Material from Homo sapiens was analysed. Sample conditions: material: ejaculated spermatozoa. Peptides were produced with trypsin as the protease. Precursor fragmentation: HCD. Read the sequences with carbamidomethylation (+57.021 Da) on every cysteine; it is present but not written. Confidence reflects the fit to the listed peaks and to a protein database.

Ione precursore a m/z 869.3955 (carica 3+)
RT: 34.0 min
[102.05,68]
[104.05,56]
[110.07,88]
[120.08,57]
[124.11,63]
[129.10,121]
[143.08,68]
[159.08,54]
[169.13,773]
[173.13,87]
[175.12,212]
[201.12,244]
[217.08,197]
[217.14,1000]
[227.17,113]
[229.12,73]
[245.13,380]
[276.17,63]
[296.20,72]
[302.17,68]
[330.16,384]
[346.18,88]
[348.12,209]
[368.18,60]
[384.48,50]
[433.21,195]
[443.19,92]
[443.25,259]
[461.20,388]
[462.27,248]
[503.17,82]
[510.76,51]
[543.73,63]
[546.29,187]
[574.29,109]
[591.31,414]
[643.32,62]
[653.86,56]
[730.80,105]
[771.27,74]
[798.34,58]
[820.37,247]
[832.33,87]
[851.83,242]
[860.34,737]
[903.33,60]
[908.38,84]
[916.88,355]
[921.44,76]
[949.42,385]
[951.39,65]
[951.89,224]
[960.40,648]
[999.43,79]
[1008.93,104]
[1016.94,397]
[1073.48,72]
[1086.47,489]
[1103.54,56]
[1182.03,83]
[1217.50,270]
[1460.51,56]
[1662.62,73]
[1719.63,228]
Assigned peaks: {"y1 +R": 175.12, "y2 +T": 276.17, "y4 +SV": 462.27, "y5 +E": 591.31, "y7 +ND": 820.37, "y8 +E": 949.42, "y9 +H": 1086.47, "y9(2+)": 543.73, "y10 +M": 1217.50, "y12(2+) +NE": 730.80, "y15(2+) +GSD": 860.34, "y16(2+) +I": 916.88, "y17(2+) +S": 960.40, "y18(2+) +I": 1016.94, "y19(2+) +I": 1073.48, "b2 +IM": 245.13, "b3 +T": 346.18, "b4 +D": 461.20, "b5 +I": 574.29, "y15-17(2+)": 851.83, "y16-17(2+)": 908.38, "y17-18(2+)": 951.39, "y17-17(2+)": 951.89, "b4-18": 443.19, "b18-18(2+)": 999.43, "a2": 217.14, "a4": 433.21, "a5": 546.29, "internal IS-28": 173.13, "internal IS": 201.12, "internal TD": 217.08, "internal II": 227.17, "internal DI": 229.12, "internal TDI": 330.16, "internal MTD": 348.12, "internal TDII": 443.25, "imm(E)": 102.05, "imm(M)": 104.05, "imm(H)": 110.07}
Proposed sequence: IMTDIISIGSDNEMHENDESVTR
Certainty: confident, 99%
PTMs: none
Chemical formula: C105H172N30O43S2
Theoretical neutral mass: 2605.1636 Da
Error: +0.4 ppm
Bonds covered: 16 of 22
Taxon: Homo sapiens
Neutral mass: 2605.165 Da
Order not fixed by the main ion series: I1-M2, G9-D11, N12-E13, N17-D18, S20-V21